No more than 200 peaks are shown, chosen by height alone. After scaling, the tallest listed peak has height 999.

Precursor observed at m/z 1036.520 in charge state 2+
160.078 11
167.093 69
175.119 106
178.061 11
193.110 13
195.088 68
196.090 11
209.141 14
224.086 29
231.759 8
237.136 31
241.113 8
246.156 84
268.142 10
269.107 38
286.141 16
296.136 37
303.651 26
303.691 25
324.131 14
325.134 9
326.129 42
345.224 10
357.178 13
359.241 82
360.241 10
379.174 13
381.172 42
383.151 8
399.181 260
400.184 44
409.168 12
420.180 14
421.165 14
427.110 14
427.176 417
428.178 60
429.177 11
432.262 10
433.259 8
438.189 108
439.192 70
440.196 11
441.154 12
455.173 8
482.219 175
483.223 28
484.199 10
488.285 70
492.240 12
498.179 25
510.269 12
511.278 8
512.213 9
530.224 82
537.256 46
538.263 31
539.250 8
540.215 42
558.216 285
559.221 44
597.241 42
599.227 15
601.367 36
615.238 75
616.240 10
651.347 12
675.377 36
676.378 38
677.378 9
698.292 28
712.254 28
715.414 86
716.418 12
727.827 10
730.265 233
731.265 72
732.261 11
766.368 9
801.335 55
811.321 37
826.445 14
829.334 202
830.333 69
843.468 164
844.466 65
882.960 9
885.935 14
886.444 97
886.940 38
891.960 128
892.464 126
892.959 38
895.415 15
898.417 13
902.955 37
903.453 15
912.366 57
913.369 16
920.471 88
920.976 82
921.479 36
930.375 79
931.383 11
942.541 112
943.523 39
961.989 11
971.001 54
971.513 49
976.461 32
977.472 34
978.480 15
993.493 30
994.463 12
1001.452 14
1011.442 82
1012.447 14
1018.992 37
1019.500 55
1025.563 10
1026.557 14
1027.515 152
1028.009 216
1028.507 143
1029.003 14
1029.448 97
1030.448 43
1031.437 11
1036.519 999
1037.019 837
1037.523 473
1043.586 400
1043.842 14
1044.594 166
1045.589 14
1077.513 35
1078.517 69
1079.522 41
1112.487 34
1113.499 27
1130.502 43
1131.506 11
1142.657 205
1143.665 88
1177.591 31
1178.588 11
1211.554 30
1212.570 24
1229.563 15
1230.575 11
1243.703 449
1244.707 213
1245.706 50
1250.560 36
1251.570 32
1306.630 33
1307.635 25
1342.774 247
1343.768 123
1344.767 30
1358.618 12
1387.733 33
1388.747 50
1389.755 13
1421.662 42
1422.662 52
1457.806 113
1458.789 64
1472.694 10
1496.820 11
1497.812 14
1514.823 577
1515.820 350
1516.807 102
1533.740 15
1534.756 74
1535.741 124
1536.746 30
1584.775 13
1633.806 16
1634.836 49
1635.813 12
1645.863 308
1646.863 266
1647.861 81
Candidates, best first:
#1 MTGHMGDVTVTVQNLEIAR	secure, 99%
Monoisotopic mass: 2071.0190 Da
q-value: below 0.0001
Residues whose order the peaks leave open: none
Peak labels: internal GH-CO (167.09) | y1+ (175.12) | internal GH (195.09) | internal GH 13C (196.09) | internal HM-CO (241.11) | y2+ (246.16) | internal HM (269.11) | internal TGH (296.14) | internal GHM (326.13) | internal NLE (357.18) | y3+ (359.24) | y3+ 13C (360.24) | internal GHMG (383.15) | a4+ (399.18) | a4+ 13C (400.18) | b4-H2O+ (409.17) | b4+ (427.18) | b4+ 13C (428.18) | internal HMGD (441.15) | y4+ (488.29) | a5+ (530.22) | b5+ (558.22) | b5+ 13C (559.22) | y5+ (601.37) | b6+ (615.24) | b6+ 13C (616.24) | b7-H2O+ (712.25) | y6+ (715.41) | y6+ 13C (716.42) | b14-NH3++ (727.83) | b7+ (730.27) | b7+ 13C (731.27) | a8+ (801.34) | b8-H2O+ (811.32) | y7-NH3+ (826.45) | b8+ (829.33) | b8+ 13C (830.33) | y7+ (843.47) | y7+ 13C (844.47) | y16-H2O++ (882.96) | y16++ (891.96) | y16++ 13C (892.46) | y16++ 13C2 (892.96) | b9-H2O+ (912.37) | b9-H2O+ 13C (913.37) | y17++ (920.47) | y17++ 13C (920.98) | y17++ 13C2 (921.48) | b9+ (930.38) | b9+ 13C (931.38) | y8+ (942.54) | y18-H2O++ (961.99) | y18++ (971.00) | a10+ (1001.45) | b10-H2O+ (1011.44) | b10-H2O+ 13C (1012.45) | y9-H2O+ (1025.56) | y9-NH3+ (1026.56) | parent-H2O++ (1027.52) | parent-NH3++ (1028.01) | parent-NH3++ 13C (1028.51) | parent-NH3++ 13C2 (1029.00) | b10+ (1029.45) | b10+ 13C (1030.45) | parent++ (1036.52) | parent++ 13C (1037.02) | parent++ 13C2 (1037.52) | y9+ (1043.59) | y9+ 13C (1044.59) | y9+ 13C2 (1045.59) | b11-H2O+ (1112.49) | b11-H2O+ 13C (1113.50) | b11+ (1130.50) | b11+ 13C (1131.51) | y10+ (1142.66) | y10+ 13C (1143.67) | b12-H2O+ (1211.55) | b12+ (1229.56) | b12+ 13C (1230.58) | y11+ (1243.70) | y11+ 13C (1244.71) | y11+ 13C2 (1245.71) | y12+ (1342.77) | y12+ 13C (1343.77) | y12+ 13C2 (1344.77) | y13+ (1457.81) | y14-H2O+ (1496.82) | y14-NH3+ (1497.81) | y14+ (1514.82) | y14+ 13C (1515.82) | b15+ (1584.78) | y15+ (1645.86) | y15+ 13C (1646.86) | y15+ 13C2 (1647.86)

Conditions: This sample is of Burkholderia sp. H5.7(2011) origin. Sample conditions: strain: SRS-46; genome: SAMN08567954; material: cells; treatment: untreated (no uranium); dose: 0 µM uranium; time: 1 day; medium: 4 M medium with 0.04% yeast extract. The proteins underwent trypsin digestion. Analysis was carried out on Q Exactive.